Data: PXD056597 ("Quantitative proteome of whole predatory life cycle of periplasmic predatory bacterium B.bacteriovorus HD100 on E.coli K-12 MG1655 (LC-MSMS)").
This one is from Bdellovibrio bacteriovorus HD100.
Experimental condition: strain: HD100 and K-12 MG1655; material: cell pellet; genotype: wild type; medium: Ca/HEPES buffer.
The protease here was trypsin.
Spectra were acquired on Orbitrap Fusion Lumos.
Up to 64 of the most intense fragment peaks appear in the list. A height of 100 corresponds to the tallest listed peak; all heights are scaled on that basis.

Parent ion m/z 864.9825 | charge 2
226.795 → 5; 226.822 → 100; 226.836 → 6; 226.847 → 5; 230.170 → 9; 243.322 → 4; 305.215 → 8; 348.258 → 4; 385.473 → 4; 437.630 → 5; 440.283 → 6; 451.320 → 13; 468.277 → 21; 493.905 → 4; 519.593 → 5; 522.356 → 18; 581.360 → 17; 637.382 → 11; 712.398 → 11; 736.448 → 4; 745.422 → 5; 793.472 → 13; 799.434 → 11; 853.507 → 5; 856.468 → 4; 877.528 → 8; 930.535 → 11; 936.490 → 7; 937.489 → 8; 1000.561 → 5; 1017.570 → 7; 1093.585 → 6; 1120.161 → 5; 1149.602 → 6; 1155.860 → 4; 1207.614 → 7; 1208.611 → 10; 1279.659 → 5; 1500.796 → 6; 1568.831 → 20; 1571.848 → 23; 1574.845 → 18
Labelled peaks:
451.320  y1 +K(+304.21)
522.356  y2 +A
637.382  y3 +D
736.448  y4 +V
793.472  y5 +G
930.535  y6 +H
1017.570  y7 +S
468.277  b1 +(+304.21)-Y
581.360  b2 +L
712.398  b3 +M
799.434  b4 +S
936.490  b5 +H
1207.614  b8 +GVD
440.283  a1
856.468  precursor-NH3++
305.215  tag ion
937.489  b5 isotope
1208.611  b8 isotope
Possible sequences:
1. (+304.21)-YLMSHGVDAK(+304.21) - 0.99
Mods: a TMTpro tag on the N-terminus and a TMTpro tag on K10; Molecular formula: C65[13C]14H127N15[15N]4O21S; Matched intensity: 41%; Taxon: Bdellovibrio bacteriovorus